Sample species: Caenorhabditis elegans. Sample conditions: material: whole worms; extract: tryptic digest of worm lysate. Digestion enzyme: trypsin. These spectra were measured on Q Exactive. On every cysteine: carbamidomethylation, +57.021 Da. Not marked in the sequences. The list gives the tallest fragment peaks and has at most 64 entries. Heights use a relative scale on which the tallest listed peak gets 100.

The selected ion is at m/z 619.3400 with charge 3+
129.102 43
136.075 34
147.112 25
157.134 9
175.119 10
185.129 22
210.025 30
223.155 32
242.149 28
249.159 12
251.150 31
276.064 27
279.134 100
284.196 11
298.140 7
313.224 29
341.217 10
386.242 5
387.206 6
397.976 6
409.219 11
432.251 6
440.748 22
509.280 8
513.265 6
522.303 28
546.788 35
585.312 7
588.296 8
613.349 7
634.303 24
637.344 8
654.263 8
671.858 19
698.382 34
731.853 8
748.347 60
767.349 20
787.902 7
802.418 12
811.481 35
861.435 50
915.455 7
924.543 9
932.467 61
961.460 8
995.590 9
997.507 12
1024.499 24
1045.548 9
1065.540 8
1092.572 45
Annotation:
m/z 129.102: y1-H2O
m/z 147.112: y1
m/z 432.251: y4
m/z 613.349: parent-H2O+++
m/z 634.303: y6
m/z 698.382: b7
m/z 748.347: y7
m/z 861.435: y8
m/z 915.455: y9-NH3
m/z 924.543: b9
m/z 932.467: y9
m/z 995.590: b10
m/z 1045.548: y10
Best candidate: IKDAAQALIAINSDTSPK, probability 90%
Modifications: none; Chemical formula: C80H138N22O28; Calculated mass: 1855.0051 Da; Mass error: -3.7 ppm; Protein's organism: Caenorhabditis elegans; Neutral mass: 1854.998 Da; Residues the ladder does not order: I1-A7, S13-D14, T15-P17